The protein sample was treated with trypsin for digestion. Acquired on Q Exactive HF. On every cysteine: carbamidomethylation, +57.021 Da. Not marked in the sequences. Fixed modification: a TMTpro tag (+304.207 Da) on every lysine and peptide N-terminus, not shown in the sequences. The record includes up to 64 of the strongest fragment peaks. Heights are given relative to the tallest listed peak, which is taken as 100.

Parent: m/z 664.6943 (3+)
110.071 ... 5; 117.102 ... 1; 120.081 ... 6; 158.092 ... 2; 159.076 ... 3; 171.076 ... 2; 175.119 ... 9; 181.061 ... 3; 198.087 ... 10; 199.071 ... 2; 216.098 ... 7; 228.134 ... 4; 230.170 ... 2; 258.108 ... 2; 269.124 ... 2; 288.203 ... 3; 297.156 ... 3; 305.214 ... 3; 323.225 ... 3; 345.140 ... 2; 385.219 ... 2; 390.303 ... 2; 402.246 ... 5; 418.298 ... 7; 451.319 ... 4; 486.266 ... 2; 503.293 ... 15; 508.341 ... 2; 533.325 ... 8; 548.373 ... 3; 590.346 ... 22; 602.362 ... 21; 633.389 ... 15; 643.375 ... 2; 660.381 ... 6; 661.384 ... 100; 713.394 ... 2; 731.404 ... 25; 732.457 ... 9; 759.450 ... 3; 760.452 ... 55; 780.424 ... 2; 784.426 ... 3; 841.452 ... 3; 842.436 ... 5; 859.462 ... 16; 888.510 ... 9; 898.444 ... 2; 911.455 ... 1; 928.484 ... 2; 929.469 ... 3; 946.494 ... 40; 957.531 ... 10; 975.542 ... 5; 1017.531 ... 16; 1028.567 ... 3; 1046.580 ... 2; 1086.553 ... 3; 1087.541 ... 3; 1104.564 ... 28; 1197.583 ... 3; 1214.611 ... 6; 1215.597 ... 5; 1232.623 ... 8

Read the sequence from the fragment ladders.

Precursor record: m/z 664.6943 | charge 3+ | neutral mass 1991.061 Da.

y ions read from the C-terminal end; the starting point is water plus a proton (19.018):
y1 175.119: +156.101 = R
y2 288.203: +113.084 = L/I
y3 402.246: +114.043 = N
y4 503.293: +101.047 = T
y5 602.362: +99.069 = V
y6 731.404: +129.042 = E
y7 859.462: +128.058 = Q
y8 946.494: +87.032 = S
y9 1017.531: +71.037 = A
y10 1104.564: +87.033 = S
y11 1232.623: +128.059 = Q
Mass difference, last y ion to MH+: 759.45 = residues left unassigned

The b series is read from the N-terminus and starts from a proton (1.007):
b1 418.298: +417.291 = L/I with the terminal +304.21
b2 533.325: +115.027 = D
b3 590.346: +57.021 = G
b4 661.384: +71.038 = A
b5 760.452: +99.068 = V
b6 888.510: +128.058 = Q
b7 975.542: +87.032 = S
b8 1046.580: +71.038 = A

The spectrum is assigned to IDGAVQSASQEVTNLR, calculated mass 1991.061 Da. The masses do not tell L from I, so that choice is not read from the ladders.

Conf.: 0.99
Peaks accounted for:
661.384	b4
760.452	b5
946.494	y8
1104.564	y10
731.404	y6
590.346	b3
602.362	y5
1017.531	y9
859.462	y7
503.293	y4
633.389	a4
198.087	int QS-H2O
957.531	b7-H2O
175.119	y1
888.510	b6
732.457	a5
533.325	b2
1232.623	y11
216.098	int QS
418.298	b1
1214.611	y11-H2O
842.436	y7-NH3
975.542	b7
402.246	y3
1215.597	y11-NH3
228.134	int VQ
841.452	y7-H2O
288.203	y2
1028.567	b8-H2O
929.469	y8-NH3
1086.553	y10-H2O
305.214	cleaved tag
159.076	int SA
1087.541	y10-NH3
345.140	int SQE
713.394	y6-H2O
928.484	y8-H2O
385.219	y3-NH3
643.375	b4-H2O
158.092	y1-NH3
1046.580	b8
258.108	int QE
390.303	a1
486.266	y4-NH3